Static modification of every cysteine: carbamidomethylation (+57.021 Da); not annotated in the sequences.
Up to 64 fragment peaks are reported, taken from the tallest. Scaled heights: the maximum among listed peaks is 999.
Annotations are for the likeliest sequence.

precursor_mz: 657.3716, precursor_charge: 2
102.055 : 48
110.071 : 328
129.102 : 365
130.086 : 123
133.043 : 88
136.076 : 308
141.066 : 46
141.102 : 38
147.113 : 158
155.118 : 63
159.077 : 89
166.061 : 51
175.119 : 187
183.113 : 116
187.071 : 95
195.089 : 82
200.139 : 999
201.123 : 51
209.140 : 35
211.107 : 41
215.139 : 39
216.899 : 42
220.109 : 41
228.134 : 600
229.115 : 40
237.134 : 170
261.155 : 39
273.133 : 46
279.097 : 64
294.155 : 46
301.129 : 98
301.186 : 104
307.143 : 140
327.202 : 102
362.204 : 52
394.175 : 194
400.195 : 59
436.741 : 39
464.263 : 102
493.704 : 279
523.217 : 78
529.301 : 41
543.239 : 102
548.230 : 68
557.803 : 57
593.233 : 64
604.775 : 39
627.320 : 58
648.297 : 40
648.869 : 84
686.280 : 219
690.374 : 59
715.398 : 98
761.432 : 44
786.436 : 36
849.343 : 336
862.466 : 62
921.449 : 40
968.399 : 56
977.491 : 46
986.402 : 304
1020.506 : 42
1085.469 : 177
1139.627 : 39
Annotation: 175.119 y1 +R, 436.741 y7 2+, 557.803 y9 2+ +LE, 200.139 b2 +AK, 1139.627 b10, 183.113 b2-NH3, 102.055 immonium E
Top hit: AKLEEAMPIRR (good)
Mods: none | Elemental formula: C56H100N18O16S | Error: +0.1 ppm | Explained intensity: 19% | Cleavages seen: 3 of 10 | Observed mass: 1312.729 Da
Looks chimeric with: NIVHYYESCK (2+), giving 147.113 y1, 228.134 b2, 307.143 y2, 327.202 b3, 394.175 y3, 464.263 b4, 523.217 y4, 627.320 b5, 686.280 y5, 849.343 y6, 986.402 y7, 1085.469 y8

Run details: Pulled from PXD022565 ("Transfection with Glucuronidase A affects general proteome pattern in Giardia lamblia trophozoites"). This one is from Giardia duodenalis assemblage B. Sample conditions: strain: WBC6; material: trophozoites; genotype: wild type (untransfected); medium: modified TYI-S-33. The digest was prepared with trypsin. Instrument = Q Exactive HF; fragmentation = HCD.